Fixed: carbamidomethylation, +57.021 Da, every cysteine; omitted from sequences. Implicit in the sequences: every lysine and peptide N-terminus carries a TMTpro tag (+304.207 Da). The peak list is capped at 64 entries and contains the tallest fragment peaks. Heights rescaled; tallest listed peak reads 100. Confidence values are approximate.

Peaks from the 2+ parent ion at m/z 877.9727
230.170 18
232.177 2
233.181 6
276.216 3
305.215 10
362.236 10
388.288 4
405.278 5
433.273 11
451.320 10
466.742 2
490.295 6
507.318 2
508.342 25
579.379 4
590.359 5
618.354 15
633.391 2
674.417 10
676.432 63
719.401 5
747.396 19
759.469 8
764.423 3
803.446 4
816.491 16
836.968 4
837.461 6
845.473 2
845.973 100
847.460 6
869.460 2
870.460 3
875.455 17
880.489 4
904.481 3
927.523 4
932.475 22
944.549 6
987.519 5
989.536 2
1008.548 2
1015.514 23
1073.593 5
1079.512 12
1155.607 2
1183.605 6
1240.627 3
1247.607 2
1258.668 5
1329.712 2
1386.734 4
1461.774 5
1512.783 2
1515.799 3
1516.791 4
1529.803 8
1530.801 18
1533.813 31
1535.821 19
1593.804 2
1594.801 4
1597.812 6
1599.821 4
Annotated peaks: y1 +K 451.320; y2 +G 508.342; y3 +A 579.379; y4 +P 676.432; y6 +GM[Oxidation] 880.489; y7 +Q 1008.548; b1 +G 362.236; b2 +A 433.273; b3 +G 490.295; b4 +Q 618.354; b5 +E 747.396; b6 +Q 875.455; b7 +G 932.475; b8 +M[Oxidation] 1079.512; b10 +PA 1247.607; y5-CH4SO 759.469; y6-CH4SO 816.491; y7-CH4SO 944.549; y8-CH4SO 1073.593; y10-CH4SO 1258.668; y11-CH4SO 1329.712; b8-CH4SO 1015.514; b10-CH4SO 1183.605; b11-CH4SO 1240.627; a2 405.278; a4 590.359; a5 719.401; a6 847.460; a7 904.481; precursor-CH4SO++ 845.973; precursor-NH3++ 869.460; tag ion 305.215
Candidate: GAGQEQGM[Oxidation]PAGK
Probability: 99%
Modified residues: oxidation on M8
Chemical formula: C61[13C]14H125N17[15N]4O24S
Calculated mass: 1753.9278 Da
Precursor error: +1.7 ppm
Intensity explained: 69%
Bonds covered: 11 of 11
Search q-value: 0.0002
Taxon: Homo sapiens

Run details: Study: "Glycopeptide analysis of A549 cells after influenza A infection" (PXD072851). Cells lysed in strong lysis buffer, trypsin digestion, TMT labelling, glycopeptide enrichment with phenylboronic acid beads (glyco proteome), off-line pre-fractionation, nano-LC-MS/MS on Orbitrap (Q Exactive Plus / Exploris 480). Conditions of this sample: organism: Homo sapiens; influenza A virus; strain: A549; material: cells; fraction: F14. The proteins had been digested by trypsin. Fragmentation was done with HCD.